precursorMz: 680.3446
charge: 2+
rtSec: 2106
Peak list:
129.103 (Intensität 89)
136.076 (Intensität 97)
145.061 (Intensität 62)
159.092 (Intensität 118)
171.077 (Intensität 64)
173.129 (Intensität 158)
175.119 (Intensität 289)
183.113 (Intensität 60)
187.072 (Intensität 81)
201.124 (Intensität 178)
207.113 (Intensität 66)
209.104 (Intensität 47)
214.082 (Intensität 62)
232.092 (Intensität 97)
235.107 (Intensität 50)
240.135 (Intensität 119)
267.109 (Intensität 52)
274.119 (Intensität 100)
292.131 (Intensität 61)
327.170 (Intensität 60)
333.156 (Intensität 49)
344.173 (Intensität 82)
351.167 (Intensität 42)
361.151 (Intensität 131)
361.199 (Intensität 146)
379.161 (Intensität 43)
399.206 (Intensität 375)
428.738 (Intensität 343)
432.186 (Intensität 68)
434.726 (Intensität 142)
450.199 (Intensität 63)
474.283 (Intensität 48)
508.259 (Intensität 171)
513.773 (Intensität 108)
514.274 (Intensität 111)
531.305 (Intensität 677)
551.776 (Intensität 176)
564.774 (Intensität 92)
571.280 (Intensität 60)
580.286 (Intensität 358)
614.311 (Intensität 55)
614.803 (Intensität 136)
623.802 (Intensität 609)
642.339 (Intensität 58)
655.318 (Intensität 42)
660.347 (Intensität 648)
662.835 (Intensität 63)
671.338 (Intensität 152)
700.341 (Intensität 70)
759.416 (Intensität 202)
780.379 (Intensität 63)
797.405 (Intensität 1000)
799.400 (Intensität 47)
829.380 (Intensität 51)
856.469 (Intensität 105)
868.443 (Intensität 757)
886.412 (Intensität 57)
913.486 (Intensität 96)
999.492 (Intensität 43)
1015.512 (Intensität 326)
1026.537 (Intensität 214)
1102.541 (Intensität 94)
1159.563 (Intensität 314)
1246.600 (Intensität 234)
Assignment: LSGSFAHQ[+0.9840]GLWR
Assignment confidence: almost certain, 99%
Lower-ranked matches: n/a
Modifications: deamidation on Q8; Elemental formula: C62H90N18O17; Monoisotopic mass: 1358.6731 Da; Mass error: +1.1 ppm; Explained intensity: 81%; Bond coverage: 11 of 11; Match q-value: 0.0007; Neutral mass: 1358.675 Da; Order not shown by the fragments: none
Matched peaks:
y1	175.119
y2	361.199
y3	474.283
y4	531.305
y5	660.347
y6	797.405
y6^2	399.206
y7	868.443
y7^2	434.726
y8	1015.512
y8^2	508.259
y9	1102.541
y9^2	551.776
y10	1159.563
y10^2	580.286
y11	1246.600
y11^2	623.802
b2	201.124
b7	700.341
b8	829.380
b9	886.412
b10	999.492
y2-17	344.173
y4-17	514.274
y6-17	780.379
y10-18^2	571.280
y11-18^2	614.803
b2-18	183.113
b3-18	240.135
b4-18	327.170
a2	173.129
prec-18^2	671.338
internal SG	145.061
internal Q[+0.9840]G	187.072
internal SF-28	207.113
internal AH	209.104
internal SGS-18	214.082
internal SGS	232.092
internal SF	235.107
internal HQ[+0.9840]	267.109
internal GSF-18	274.119
internal GSF	292.131
internal SGSF	379.161
immonium W	159.092

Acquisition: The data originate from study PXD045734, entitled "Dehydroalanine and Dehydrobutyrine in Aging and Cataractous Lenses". Organism: Homo sapiens. The sample: material: lens fiber cells; extract: urea-insoluble fraction. Digest: trypsin. Setup: Q Exactive, HCD.